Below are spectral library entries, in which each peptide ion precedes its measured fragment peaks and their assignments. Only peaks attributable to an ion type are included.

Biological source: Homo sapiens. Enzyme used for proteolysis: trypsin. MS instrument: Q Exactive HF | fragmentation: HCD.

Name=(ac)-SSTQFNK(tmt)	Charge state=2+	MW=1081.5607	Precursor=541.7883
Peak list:
(120.081; 17) = Imm-F
(189.087; 10) = a2
(199.071; 15) = b2-H2O
(230.170; 100) = whole tag
(299.135; 12) = internal STQ-H2O
(300.119; 19) = b3-H2O
(317.145; 5) = internal STQ
(318.129; 4) = b3
(376.276; 60) = y1
(428.177; 3) = b4-H2O
(473.292; 16) = y2-NH3
(490.319; 75) = y2
(620.360; 5) = y3-NH3
(637.387; 68) = y3
(748.419; 18) = y4-NH3
(765.445; 7) = y4
$$$$
Chance of being right: 0.99

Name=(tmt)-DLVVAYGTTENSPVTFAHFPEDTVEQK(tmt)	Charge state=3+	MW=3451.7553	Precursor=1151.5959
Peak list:
(110.072; 75) = Imm-H
(120.081; 6) = Imm-F
(136.076; 16) = Imm-Y
(169.134; 18) = internal PV-CO
(181.108; 8) = internal AH-CO
(185.092; 8) = internal SP
(197.128; 14) = internal PV
(202.082; 6) = internal NS
(209.103; 14) = internal AH
(230.170; 53) = whole tag
(257.140; 24) = internal HF-CO
(280.166; 21) = internal PVT-H2O
(285.134; 17) = internal HF
(298.176; 17) = internal PVT
(342.130; 10) = internal PED
(345.197; 66) = b1
(356.171; 16) = internal FAH
(376.276; 37) = y1
(430.286; 24) = a2
(443.177; 6) = internal PEDT
(445.244; 5) = internal PVTF
(458.281; 82) = b2
(487.308; 8) = y2-NH3
(504.334; 36) = y2
(529.355; 22) = a3
(557.350; 100) = b3
(615.366; 6) = y3-H2O
(628.423; 6) = a4
(633.377; 38) = y3
(653.341; 5) = internal PVTFAH
(656.418; 87) = b4
(727.455; 91) = b5
(732.445; 12) = y4
(833.493; 36) = y5
(862.523; 7) = a6
(890.518; 37) = b6
(947.539; 20) = b7
(1030.577; 6) = b8-H2O
(1048.587; 12) = b8
(1131.627; 6) = b9-H2O
(1156.604; 7) = y8-H2O
(1157.601; 7) = y8-H2O M+1
(1174.615; 82) = y8
(1278.677; 10) = b10
(1321.684; 18) = y9
(1322.686; 18) = y9 M+1
(1392.720; 7) = b11
(1393.727; 8) = b11 M+1
(1458.742; 7) = y10
(1459.743; 7) = y10 M+1
(1461.742; 5) = b12-H2O
(1462.748; 6) = b12-H2O M+1
(1479.752; 10) = b12
$$$$
Chance of being right: 0.99

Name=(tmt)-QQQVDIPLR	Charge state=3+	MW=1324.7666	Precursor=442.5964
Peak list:
(112.087; 4) = Imm-R-NH3
(158.092; 14) = y1-NH3
(175.119; 83) = y1
(183.149; 36) = internal IP-CO
(193.131; 8) = y3++
(211.144; 27) = internal IP
(230.170; 51) = whole tag
(271.176; 19) = y2-NH3
(288.203; 13) = y2
(330.234; 26) = a1
(358.229; 100) = b1
(367.245; 6) = y3-H2O
(368.229; 51) = y3-NH3
(385.256; 86) = y3
(458.292; 15) = a2
(469.261; 21) = b2-NH3
(481.313; 7) = y4-NH3
(486.287; 82) = b2
(498.340; 98) = y4
(586.351; 19) = a3
(597.319; 5) = b3-NH3
(613.367; 48) = y5
(614.346; 42) = b3
(712.435; 10) = y6
(811.414; 7) = b5-NH3
(828.441; 14) = b5
$$$$
Chance of being right: 0.99

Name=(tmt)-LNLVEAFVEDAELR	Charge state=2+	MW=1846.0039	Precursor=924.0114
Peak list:
(120.081; 58) = Imm-F
(158.092; 14) = y1-NH3
(175.119; 49) = y1
(201.087; 12) = internal EA
(219.149; 5) = internal FV-CO
(228.134; 6) = internal NL
(229.118; 11) = internal VE
(230.170; 100) = whole tag
(247.144; 5) = internal FV
(271.177; 16) = y2-NH3
(288.203; 51) = y2
(300.155; 8) = internal VEA
(315.259; 24) = a1
(343.254; 28) = b1
(429.302; 11) = a2
(457.297; 52) = b2
(488.283; 49) = y4
(542.386; 22) = a3
(570.382; 38) = b3
(603.310; 10) = y5
(641.454; 6) = a4
(669.450; 27) = b4
(798.492; 27) = b5
(831.420; 6) = y7
(869.530; 34) = b6
(978.489; 7) = y8
(988.605; 5) = a7
(1016.597; 19) = b7
(1049.522; 12) = y9
(1178.569; 11) = y10
(1277.636; 8) = y11
(1390.724; 7) = y12
(1504.763; 10) = y13
$$$$
Chance of being right: 0.99

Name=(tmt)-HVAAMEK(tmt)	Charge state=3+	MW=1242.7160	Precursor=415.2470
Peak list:
(110.072; 6) = Imm-H
(143.118; 1) = internal VA-CO
(171.113; 1) = internal VA
(184.118; 8) = b1++
(230.170; 48) = whole tag
(233.652; 15) = b2++
(244.158; 1) = y2-H2O++
(269.171; 12) = b3++
(304.689; 3) = b4++
(339.234; 15) = a1
(367.229; 100) = b1
(376.276; 31) = y1
(438.302; 4) = a2
(466.298; 27) = b2
(487.308; 7) = y2-H2O
(505.318; 36) = y2
(509.339; 2) = a3
(537.335; 23) = b3
(580.377; 2) = a4
(608.372; 10) = b4
(636.359; 12) = y3
(707.396; 8) = y4
(778.433; 1) = y5
$$$$
Chance of being right: 0.99

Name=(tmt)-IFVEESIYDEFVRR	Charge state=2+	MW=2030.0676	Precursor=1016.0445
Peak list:
(112.087; 5) = Imm-R-NH3
(120.081; 11) = Imm-F
(136.076; 11) = Imm-Y
(158.092; 6) = y1-NH3
(175.119; 48) = y1
(219.149; 6) = internal FV-CO
(230.170; 100) = whole tag
(245.077; 3) = internal DE
(247.144; 3) = internal FV
(277.118; 3) = internal EF
(315.259; 34) = a1
(343.254; 38) = b1
(462.328; 7) = a2
(490.323; 30) = b2
(532.288; 5) = internal EFVR
(560.331; 3) = y4-NH3
(561.397; 5) = a3
(577.357; 5) = y4
(589.392; 11) = b3
(689.373; 6) = y5-NH3
(690.438; 3) = a4
(706.399; 6) = y5
(718.433; 15) = b4
(819.481; 4) = a5
(847.476; 9) = b5
(906.515; 4) = a6
(916.497; 6) = b6-H2O
(934.509; 13) = b6
(1029.583; 4) = b7-H2O
(1047.591; 4) = b7
(1210.658; 3) = b8
(1325.686; 6) = b9
(1700.853; 3) = b12
$$$$
Chance of being right: 0.99